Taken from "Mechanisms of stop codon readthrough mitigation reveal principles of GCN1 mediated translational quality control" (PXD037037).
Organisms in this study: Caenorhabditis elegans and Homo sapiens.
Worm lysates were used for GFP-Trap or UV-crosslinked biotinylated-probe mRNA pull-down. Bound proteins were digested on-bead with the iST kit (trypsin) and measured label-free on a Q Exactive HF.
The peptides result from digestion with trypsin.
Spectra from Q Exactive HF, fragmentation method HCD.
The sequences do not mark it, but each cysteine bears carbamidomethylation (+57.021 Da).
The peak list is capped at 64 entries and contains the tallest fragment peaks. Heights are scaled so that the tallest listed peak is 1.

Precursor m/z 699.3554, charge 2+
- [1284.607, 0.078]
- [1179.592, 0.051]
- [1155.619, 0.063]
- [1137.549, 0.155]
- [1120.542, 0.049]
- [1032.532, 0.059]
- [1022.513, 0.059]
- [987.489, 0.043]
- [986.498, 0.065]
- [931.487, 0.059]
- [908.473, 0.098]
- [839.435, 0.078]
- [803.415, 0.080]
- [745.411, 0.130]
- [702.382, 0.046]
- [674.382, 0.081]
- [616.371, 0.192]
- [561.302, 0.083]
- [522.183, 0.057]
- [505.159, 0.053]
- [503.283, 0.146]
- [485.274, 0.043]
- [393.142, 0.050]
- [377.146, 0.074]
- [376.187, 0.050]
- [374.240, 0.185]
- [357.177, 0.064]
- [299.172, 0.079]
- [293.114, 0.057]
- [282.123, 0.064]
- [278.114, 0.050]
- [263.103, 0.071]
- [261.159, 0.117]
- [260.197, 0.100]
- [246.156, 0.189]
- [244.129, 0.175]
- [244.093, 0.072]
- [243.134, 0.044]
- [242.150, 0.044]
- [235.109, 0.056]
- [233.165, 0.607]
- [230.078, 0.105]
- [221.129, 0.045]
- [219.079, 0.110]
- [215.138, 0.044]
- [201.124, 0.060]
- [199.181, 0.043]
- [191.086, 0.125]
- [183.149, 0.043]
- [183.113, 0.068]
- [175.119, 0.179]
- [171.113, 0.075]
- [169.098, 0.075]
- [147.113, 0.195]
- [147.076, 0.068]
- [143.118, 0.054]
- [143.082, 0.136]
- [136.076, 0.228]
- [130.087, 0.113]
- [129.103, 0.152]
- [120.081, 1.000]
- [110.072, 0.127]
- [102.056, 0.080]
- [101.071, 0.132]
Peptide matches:
- IFDNYELENLK 99%
PTMs: none
Formula: C64H96N14O21
Theoretical neutral mass: 1396.6874 Da
Error: +6.3 ppm
Matched intensity: 62%
Backbone bonds with an ion: 10 of 10
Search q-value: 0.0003
From protein: G Protein, Alpha subunit (gpa-17, Q9N4F4)
Protein's organism: Caenorhabditis elegans
Measured neutral mass: 1396.696 Da
Residues whose order the peaks leave open: none
Identified fragments: 147.11 [y1], 260.20 [y2], 374.24 [y3], 503.28 [y4], 616.37 [y5], 745.41 [y6], 908.47 [y7], 1022.51 [y8], 1137.55 [y9], 1284.61 [y10], 261.16 [b2], 376.19 [b3], 129.10 [y1-H2O], 130.09 [y1-NH3], 485.27 [y4-H2O], 233.17 [a2], 215.14 [internal-EL-CO], 230.08 [internal-DN], 235.11 [internal-FD-CO], 243.13 [internal-EL], 244.09 [internal-EN], 263.10 [internal-FD], 278.11 [internal-NY], 293.11 [internal-YE], 357.18 [internal-LEN], 377.15 [internal-FDN], 393.14 [internal-DNY], 522.18 [internal-DNYE], 102.06 [imm(E)], 120.08 [imm(F)], 136.08 [imm(Y)]